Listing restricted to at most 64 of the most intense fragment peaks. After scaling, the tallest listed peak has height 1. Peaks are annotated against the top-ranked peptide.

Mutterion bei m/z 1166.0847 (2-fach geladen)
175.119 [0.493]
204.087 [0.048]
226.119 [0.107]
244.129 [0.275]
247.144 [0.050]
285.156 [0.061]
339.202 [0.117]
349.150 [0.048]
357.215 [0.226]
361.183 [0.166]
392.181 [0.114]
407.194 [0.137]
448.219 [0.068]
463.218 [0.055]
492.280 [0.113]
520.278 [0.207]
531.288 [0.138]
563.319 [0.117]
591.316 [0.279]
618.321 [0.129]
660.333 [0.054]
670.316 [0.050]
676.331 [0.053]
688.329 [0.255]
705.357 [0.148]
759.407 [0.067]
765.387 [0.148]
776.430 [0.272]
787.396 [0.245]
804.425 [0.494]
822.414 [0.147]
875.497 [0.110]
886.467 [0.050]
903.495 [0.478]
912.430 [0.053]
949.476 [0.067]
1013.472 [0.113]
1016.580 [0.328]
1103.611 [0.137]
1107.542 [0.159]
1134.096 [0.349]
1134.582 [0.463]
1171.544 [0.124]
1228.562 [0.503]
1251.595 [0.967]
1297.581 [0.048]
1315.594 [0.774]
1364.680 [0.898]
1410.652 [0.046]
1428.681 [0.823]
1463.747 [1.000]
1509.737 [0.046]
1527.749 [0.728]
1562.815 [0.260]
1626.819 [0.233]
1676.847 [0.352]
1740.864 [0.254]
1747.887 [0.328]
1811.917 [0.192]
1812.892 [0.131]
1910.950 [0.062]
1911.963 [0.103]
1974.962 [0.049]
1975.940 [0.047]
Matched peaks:
175.119	y1
226.119	b2-H2O
244.129	b2
285.156	internal ANV
339.202	b3-H2O
349.150	internal YAN
357.215	b3
361.183	y3
392.181	internal DLY
448.219	internal YANV
463.218	internal DLYA
492.280	a4
520.278	b4
531.288	y5
563.319	a5
591.316	b5
618.321	y6
688.329	b6-NH3
705.357	b6
765.387	y7
776.430	a7
787.396	b7-NH3
804.425	b7
875.497	a8
886.467	b8-NH3
903.495	b8
912.430	y8
949.476	y9-CH4SO
1013.472	y9
1016.580	b9
1103.611	b10
1107.542	y11-CH4SO
1134.096	parent-CH4SO++
1171.544	y11
1228.562	y12
1251.595	y13-CH4SO
1297.581	y13-H2O
1315.594	y13
1364.680	y14-CH4SO
1428.681	y14
1463.747	y15-CH4SO
1509.737	y15-H2O
1527.749	y15
1562.815	y16-CH4SO
1626.819	y16
1740.864	y17
1974.962	y19
ID: KDLYANVVLSGGTTM[+15.9949]FSGIADR, 99%
Calculated mass: 2330.1576 Da
Error: -1.2 ppm
Explained intensity: 85%
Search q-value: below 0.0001
Organism: Dreissena polymorpha
Neutral mass: 2330.155 Da
Stretches of unproven order: K1-D2, G12-T13, G18-I19, A20-D21

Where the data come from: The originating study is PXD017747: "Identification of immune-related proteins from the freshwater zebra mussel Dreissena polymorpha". Sample: Dreissena polymorpha. The enzyme used for digestion was trypsin. Tandem mass spectra were obtained on Q Exactive HF.